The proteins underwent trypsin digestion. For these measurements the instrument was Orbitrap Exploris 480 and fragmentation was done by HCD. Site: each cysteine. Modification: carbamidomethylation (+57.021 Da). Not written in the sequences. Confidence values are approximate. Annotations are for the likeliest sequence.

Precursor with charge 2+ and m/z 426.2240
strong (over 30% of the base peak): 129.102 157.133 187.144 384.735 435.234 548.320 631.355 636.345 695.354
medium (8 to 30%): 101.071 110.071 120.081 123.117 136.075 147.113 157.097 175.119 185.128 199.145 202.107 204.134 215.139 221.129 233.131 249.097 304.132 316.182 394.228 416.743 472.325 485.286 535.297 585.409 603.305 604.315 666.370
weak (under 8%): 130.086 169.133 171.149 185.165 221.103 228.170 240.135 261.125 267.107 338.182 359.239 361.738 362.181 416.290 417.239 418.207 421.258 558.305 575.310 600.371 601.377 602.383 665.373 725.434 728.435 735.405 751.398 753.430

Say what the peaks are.
a2 129.102, imm(Y) 136.075, b2 157.097, y1 175.119, b3-CH4SO 240.135, b3 304.132, y2 338.182, precursor-CH4SO++ 394.228, y3-NH3 418.207, y3 435.234, y4 548.320, y5-CH4SO 631.355, y5 695.354

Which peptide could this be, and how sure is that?
1) GVM(ox)LPYR, 99%